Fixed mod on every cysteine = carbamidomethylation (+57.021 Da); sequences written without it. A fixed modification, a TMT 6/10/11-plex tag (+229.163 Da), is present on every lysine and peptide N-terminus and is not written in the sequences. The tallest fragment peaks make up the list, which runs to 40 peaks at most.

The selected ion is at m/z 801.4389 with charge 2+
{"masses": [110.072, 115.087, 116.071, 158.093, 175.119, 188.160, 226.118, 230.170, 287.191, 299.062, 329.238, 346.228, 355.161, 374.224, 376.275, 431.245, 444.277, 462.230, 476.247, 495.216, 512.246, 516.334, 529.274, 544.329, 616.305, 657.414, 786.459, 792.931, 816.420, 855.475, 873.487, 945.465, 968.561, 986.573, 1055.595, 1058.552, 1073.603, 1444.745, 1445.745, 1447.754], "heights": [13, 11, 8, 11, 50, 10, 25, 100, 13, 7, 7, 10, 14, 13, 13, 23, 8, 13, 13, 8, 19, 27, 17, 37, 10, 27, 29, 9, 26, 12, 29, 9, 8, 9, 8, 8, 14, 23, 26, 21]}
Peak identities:
  175.12 y1 +R
  529.27 y4 +PQE
  616.31 y5 +S
  816.42 y7 +SL
  945.47 y8 +E
  1058.55 y9 +L
  287.19 b1 +G
  374.22 b2 +S
  431.25 b3 +G
  544.33 b4 +L
  657.41 b5 +L
  786.46 b6 +E
  873.49 b7 +S
  986.57 b8 +L
  1073.60 b9 +S
  158.09 y1-NH3
  512.25 y4-NH3
  855.48 b7-H2O
  968.56 b8-H2O
  1055.60 b9-H2O
  346.23 a2
  516.33 a4
  792.93 prec-NH3++
  226.12 internal-PQ
  355.16 internal-PQE
  230.17 cleaved tag
Best match: GSGLLESLSPQER, 99%
Modifications: only the fixed ones; Formula: C65[13C]4H117N18[15N]O24; Monoisotopic mass: 1600.8623 Da; Protein: Rho guanine nucleotide exchange factor 15 (Arhgef15, Q5FWH6); Organism: Mus musculus; Precursor neutral mass: 1600.863 Da; Stretches of unproven order: P10-E12

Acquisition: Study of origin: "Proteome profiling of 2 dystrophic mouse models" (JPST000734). Sample species: Mus musculus. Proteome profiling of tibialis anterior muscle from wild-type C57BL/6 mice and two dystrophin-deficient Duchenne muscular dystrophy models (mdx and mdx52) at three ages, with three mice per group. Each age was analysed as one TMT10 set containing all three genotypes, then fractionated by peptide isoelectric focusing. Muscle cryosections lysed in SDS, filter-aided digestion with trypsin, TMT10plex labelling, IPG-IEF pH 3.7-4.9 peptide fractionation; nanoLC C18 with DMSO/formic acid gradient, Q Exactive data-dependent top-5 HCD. Experimental condition: strain: C57BL/6 background; material: tibialis anterior muscle; health: mixed: healthy and Duchenne muscular dystrophy models; multiplexed genotypes: wild type, mdx, mdx52 (3 mice each); fraction: IEF fraction 52. The sample was digested using trypsin. The peptide ions were fragmented by HCD; the mass spectrometer was Q Exactive.